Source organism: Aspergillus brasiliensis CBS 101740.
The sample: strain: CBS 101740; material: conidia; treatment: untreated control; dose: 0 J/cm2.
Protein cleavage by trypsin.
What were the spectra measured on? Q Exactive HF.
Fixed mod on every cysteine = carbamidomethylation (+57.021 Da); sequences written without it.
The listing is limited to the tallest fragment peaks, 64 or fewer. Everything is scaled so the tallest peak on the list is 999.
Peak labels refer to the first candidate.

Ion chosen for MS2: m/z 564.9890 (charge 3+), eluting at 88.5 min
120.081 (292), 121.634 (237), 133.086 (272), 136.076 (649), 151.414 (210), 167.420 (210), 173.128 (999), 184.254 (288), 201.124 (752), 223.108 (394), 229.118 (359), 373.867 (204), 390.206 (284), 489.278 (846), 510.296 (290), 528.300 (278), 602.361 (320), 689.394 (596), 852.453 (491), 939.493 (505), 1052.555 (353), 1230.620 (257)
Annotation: 390.21: y3+, 489.28: y4+, 602.36: y5+, 689.39: y6+, 852.45: y7+, 939.49: y8+, 1052.56: y9+, 201.12: b2+, 528.30: b5+, 510.30: b5-H2O+, 173.13: a2+, 229.12: internal DL, 136.08: Imm-Y
Ranking: {"SIVDLLISYSLVQSR": "almost certain"}
Modified residues: none
Molecular formula: C76H129N19O24
Theoretical neutral mass: 1691.9458 Da
Precursor mass error: -0.4 ppm
Explained intensity: 74%
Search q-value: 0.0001
Organism: Aspergillus brasiliensis
Observed mass: 1691.945 Da
Residues whose order the peaks leave open: S1-I2, V3-L5, Q13-R15